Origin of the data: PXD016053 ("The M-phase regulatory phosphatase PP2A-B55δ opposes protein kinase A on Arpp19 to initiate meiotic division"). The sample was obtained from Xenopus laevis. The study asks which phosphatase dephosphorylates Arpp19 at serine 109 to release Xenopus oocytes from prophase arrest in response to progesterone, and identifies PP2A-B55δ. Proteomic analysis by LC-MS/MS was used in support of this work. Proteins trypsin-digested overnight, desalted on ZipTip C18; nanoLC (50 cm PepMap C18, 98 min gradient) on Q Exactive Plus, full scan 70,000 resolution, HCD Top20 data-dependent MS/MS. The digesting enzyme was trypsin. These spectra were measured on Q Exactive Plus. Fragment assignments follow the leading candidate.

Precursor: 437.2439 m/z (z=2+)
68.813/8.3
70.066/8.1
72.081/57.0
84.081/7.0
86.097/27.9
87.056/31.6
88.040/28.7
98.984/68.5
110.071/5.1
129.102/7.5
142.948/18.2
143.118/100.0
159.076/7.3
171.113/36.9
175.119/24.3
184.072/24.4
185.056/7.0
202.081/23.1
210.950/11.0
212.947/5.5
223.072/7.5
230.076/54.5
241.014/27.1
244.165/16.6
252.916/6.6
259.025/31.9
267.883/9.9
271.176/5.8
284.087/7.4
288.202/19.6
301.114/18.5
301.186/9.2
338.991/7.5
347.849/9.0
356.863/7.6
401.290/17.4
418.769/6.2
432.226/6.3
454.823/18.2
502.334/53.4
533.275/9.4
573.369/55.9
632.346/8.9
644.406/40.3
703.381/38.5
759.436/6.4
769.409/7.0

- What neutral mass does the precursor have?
  The m/z less the proton mass (1.00728), all multiplied by 2, is 872.473 Da.

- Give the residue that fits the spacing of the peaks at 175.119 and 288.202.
  Gap: 113.083 | Match: leucine or isoleucine (L/I) | Residue mass: 113.084

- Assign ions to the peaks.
  175.119 is y1; 288.202 is y2; 401.290 is y3; 502.334 is y4; 573.369 is y5; 644.406 is y6; 759.436 is y7; 230.076 is b2; 301.114 is b3; 271.176 is y2-NH3; 284.087 is b3-NH3; 87.056 is a1; 202.081 is a2; 86.097 is imm(L/I); 88.040 is imm(D)

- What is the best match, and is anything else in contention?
  NDAATIIR
Certainty: 0.99

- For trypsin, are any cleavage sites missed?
  None.

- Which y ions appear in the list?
  y1, y2, y3, y4, y5, y6 and y7.

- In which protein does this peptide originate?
  T-complex protein 1 subunit theta (cct8.L, A0A8J0UAE2), residues 67 to 74; it is shared, with other genes numbering 3.